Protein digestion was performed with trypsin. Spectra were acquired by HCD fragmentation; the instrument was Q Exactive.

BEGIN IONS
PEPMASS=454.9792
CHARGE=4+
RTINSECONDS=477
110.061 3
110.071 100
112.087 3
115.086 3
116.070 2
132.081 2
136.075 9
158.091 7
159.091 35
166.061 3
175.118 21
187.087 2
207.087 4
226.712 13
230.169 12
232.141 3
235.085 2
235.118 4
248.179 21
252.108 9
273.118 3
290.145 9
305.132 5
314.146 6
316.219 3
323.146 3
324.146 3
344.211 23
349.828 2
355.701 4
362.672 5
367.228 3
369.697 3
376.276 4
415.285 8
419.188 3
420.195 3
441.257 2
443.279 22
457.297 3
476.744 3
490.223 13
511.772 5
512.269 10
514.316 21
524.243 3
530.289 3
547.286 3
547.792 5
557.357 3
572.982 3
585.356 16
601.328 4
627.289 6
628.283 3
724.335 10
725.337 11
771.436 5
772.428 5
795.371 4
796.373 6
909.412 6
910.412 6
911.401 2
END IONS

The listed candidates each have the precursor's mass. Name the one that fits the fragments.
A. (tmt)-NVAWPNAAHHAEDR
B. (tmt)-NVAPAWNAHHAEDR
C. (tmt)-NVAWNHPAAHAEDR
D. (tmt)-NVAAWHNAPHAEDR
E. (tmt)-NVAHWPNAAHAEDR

D. b and y ions with a match: 9 for A, 9 for B, 9 for C, 17 for D and 9 for E.

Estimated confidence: very strong, 99%
Matched peaks:
ion	m/z
y1 +R	175.12
y2 +D	290.15
y3 +E	419.19
y4 +A	490.22
y5 +H	627.29
y5++	314.15
y6 +P	724.34
y6++	362.67
y7 +A	795.37
y8 +N	909.41
b1 +(tmt)-N	344.21
b2 +V	443.28
b3 +A	514.32
b4 +A	585.36
b5 +W	771.44
b7++ +HN	511.77
b8++ +A	547.29
y1-NH3	158.09
y2-NH3	273.12
a1	316.22
a2	415.29
a4	557.36
int(PH)	235.12
int(HN)	252.11
int(HNA)	323.15
int(WH)	324.15
int(HNAP)	420.20
Imm-H	110.07
Imm-R-NH3	112.09
Imm-W	159.09
cleaved tag	230.17
y5 13C	628.28
b5 13C	772.43
y8 13C	910.41
y8 13C2	911.40